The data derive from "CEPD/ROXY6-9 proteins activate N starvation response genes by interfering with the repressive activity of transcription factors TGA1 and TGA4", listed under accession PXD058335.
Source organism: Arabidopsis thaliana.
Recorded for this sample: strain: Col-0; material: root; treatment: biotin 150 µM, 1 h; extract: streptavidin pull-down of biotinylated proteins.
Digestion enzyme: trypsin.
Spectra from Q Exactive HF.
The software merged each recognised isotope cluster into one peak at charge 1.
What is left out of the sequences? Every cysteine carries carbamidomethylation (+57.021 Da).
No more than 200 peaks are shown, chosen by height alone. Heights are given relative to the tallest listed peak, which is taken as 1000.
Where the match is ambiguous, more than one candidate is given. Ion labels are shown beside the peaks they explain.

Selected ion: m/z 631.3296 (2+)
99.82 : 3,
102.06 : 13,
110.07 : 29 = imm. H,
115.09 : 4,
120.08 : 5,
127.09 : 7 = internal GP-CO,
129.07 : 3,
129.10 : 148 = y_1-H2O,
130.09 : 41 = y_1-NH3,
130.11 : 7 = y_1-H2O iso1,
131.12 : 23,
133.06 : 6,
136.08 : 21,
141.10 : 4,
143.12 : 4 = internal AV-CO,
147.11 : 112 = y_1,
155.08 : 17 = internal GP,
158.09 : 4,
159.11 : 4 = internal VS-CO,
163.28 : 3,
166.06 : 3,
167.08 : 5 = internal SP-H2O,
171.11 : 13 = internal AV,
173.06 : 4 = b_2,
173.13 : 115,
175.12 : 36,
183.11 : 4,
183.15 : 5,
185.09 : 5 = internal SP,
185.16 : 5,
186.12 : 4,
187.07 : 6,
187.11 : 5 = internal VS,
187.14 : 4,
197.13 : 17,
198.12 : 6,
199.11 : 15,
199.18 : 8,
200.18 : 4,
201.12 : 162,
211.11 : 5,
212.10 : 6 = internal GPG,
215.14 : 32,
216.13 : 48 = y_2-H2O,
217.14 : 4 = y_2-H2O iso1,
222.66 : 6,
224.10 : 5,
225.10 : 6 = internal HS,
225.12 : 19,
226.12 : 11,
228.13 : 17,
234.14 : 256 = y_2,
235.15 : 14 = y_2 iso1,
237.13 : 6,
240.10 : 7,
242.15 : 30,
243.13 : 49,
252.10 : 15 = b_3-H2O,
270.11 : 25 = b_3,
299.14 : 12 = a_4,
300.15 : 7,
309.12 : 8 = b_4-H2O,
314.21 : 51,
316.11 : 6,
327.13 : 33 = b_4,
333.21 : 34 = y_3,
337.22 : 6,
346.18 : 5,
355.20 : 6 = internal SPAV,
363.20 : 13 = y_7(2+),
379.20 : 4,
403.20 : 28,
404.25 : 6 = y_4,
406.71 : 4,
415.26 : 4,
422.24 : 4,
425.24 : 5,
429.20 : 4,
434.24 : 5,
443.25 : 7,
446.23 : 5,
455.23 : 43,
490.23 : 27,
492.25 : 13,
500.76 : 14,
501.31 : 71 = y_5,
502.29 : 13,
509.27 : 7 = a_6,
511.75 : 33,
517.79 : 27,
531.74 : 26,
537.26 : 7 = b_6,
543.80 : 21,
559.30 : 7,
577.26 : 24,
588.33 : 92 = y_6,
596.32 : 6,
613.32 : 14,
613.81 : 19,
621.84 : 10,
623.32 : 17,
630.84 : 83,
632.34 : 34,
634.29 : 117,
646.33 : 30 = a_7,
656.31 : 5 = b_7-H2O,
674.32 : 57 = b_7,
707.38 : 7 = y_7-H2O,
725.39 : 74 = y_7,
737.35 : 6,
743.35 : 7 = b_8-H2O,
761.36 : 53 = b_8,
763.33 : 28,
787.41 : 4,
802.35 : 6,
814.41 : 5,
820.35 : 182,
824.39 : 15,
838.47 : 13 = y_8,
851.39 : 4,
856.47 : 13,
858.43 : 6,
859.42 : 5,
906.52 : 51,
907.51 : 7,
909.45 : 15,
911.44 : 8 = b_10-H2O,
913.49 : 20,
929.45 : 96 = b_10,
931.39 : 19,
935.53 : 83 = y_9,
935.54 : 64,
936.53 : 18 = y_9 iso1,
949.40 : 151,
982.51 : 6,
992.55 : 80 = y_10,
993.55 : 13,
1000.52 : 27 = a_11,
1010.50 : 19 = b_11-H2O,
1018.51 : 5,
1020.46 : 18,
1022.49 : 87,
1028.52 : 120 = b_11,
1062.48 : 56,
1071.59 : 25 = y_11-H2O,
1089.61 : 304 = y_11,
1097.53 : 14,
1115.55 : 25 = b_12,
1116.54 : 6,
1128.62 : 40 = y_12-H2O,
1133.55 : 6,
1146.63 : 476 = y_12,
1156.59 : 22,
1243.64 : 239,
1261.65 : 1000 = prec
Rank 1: DGPGPLHSPAVSK, 0.99
Mods: none; Calculated monoisotopic mass: 1260.6463 Da; Precursor mass error: -1.3 ppm; Explained intensity: 60%; Bonds covered: 12 of 12; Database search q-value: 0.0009; Measured neutral mass: 1260.645 Da; Order not shown by the fragments: none